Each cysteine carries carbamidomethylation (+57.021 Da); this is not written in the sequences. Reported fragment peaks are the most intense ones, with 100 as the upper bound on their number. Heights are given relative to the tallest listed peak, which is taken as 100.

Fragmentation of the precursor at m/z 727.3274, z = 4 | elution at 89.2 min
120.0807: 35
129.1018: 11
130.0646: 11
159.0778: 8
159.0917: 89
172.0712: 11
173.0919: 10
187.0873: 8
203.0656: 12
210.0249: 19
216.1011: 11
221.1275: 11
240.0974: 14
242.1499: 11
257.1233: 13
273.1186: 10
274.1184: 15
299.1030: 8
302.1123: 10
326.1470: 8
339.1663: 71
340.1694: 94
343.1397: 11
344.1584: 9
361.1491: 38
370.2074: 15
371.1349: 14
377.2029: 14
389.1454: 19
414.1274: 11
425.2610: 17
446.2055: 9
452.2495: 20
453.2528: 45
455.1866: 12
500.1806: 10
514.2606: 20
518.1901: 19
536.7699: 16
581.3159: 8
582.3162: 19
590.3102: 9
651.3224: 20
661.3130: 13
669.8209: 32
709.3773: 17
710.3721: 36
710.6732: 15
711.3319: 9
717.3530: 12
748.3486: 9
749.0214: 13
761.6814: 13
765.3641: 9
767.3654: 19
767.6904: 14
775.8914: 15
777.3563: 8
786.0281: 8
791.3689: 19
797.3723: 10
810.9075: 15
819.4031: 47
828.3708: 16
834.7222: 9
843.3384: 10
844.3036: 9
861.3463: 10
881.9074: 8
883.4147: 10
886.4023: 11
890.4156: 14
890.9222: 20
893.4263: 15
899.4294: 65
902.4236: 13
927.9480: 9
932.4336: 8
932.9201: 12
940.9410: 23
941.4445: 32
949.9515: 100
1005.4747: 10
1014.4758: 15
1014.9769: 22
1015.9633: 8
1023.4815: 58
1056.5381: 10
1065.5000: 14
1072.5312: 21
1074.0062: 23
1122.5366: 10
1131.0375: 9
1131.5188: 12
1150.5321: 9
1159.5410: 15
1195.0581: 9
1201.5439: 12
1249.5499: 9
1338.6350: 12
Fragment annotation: [(120.0807, "imm(F)"), (129.1018, "y1-H2O"), (159.0917, "imm(W)"), (172.0712, "GN internal"), (203.0656, "b2"), (273.1186, "GNT internal"), (274.1184, "N[Deamidated]W-CO internal"), (302.1123, "N[Deamidated]W internal"), (344.1584, "AGNT internal"), (361.1491, "a3"), (371.1349, "b3-H2O"), (377.2029, "y3"), (389.1454, "b3"), (500.1806, "b4-H2O"), (514.2606, "y4"), (518.1901, "b4"), (536.7699, "y9++"), (651.3224, "y5"), (661.3130, "y11-NH3++"), (669.8209, "y11++"), (717.3530, "y12-H2O++"), (748.3486, "y6-NH3"), (765.3641, "y6"), (775.8914, "y13++"), (810.9075, "y14-NH3++"), (819.4031, "y14++"), (843.3384, "b8-H2O"), (844.3036, "b8-NH3"), (861.3463, "b8"), (890.4156, "y15-H2O++"), (890.9222, "y15-NH3++"), (899.4294, "y15++"), (902.4236, "y7"), (940.9410, "y16-H2O++"), (941.4445, "y16-NH3++"), (949.9515, "y16++"), (1014.4758, "y17-H2O++"), (1014.9769, "y17-NH3++"), (1023.4815, "y17++"), (1065.5000, "y18-NH3++"), (1072.5312, "y9"), (1074.0062, "y18++"), (1122.5366, "y19-NH3++"), (1131.0375, "y19++"), (1150.5321, "y20-H2O++"), (1159.5410, "y20++"), (1195.0581, "y21++"), (1338.6350, "y11")]
Assignment: SN[Deamidated]WEAGNTFTCSVLHEGLHNHHTEK
Est. probability: 98%
Molecular formula: C124H180N38O42S
Calculated mass: 2905.2838 Da
Share of listed intensity explained: 56%
Bonds covered: 18 of 24

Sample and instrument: The peptides come from proteins digested with trypsin. Spectra were acquired by HCD fragmentation; the instrument was Orbitrap Fusion.